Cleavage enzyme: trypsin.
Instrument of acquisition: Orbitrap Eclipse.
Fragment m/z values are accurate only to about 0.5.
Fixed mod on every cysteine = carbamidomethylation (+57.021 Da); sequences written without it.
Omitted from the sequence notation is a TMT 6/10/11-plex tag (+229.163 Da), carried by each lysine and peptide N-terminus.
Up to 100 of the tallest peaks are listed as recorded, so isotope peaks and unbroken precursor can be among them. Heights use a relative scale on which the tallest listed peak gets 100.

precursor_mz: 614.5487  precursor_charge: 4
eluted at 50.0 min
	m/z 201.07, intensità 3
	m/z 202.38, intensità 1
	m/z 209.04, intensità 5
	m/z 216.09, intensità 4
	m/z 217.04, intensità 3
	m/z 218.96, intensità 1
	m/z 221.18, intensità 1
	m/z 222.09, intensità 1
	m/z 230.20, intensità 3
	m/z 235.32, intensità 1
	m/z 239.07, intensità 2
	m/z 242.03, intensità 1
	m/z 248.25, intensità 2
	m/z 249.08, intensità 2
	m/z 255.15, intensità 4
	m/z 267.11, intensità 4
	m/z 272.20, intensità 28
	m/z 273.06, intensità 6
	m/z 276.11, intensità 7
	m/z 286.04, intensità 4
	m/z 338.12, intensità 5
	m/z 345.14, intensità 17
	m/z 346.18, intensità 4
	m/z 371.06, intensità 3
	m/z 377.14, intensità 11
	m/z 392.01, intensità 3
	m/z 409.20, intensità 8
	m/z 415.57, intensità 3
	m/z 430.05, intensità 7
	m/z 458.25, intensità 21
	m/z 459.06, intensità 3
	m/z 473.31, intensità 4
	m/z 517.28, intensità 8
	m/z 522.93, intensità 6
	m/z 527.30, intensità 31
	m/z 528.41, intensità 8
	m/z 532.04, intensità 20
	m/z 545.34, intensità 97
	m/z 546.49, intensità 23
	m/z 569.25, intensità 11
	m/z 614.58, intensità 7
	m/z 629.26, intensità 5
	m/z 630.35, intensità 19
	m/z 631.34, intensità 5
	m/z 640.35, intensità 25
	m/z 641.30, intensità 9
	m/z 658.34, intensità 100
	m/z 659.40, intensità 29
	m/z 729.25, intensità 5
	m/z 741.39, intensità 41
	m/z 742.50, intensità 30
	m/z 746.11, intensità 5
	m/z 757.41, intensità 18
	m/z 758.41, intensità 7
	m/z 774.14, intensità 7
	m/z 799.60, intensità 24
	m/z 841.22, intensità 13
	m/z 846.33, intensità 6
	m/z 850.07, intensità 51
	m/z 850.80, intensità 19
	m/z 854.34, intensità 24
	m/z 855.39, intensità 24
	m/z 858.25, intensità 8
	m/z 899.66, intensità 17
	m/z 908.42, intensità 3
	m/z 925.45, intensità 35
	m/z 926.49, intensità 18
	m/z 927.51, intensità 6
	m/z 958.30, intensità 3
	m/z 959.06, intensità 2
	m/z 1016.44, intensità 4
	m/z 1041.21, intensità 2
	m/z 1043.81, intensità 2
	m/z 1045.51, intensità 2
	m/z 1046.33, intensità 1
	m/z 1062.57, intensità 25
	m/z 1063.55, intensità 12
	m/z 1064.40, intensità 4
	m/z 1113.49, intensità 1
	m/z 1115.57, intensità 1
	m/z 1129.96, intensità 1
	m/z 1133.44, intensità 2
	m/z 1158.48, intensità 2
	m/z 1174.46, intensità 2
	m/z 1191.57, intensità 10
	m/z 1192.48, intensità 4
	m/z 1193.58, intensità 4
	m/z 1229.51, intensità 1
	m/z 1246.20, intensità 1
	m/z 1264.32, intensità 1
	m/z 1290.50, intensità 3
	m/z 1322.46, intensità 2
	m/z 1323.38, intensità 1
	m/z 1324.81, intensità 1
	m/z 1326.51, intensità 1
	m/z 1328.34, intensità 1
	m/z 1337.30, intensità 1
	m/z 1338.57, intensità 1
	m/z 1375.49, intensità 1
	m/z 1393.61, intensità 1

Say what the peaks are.
y2 272.20, y3 409.20, y4 569.25, y6 741.39, y7 854.34, y8 925.45, y9 1062.57, y9++ 532.04, y10 1191.57, y13++ 799.60, y14++ 850.07, b1 345.14, b2 458.25, b3 545.34, b4 658.34, b5 757.41, b10 1393.61, y2-NH3 255.15, y9-NH3 1045.51, b3-H2O 527.30, a3 517.28, a4 630.35, y5 or b4-H2O 640.35, y15++ or b14-H2O++ 899.66, b2 isotope 459.06, b3-H2O isotope 528.41, b3 isotope 546.49, b4 isotope 659.40, b5 isotope 758.41, y8 isotope 926.49, y9-NH3 isotope 1046.33, y9 isotope 1063.55, y10 isotope 1192.48

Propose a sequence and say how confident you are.
DLSLVTDCMEHALTACHPR (confident, 99%)

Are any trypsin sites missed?
Missed cleavages: none.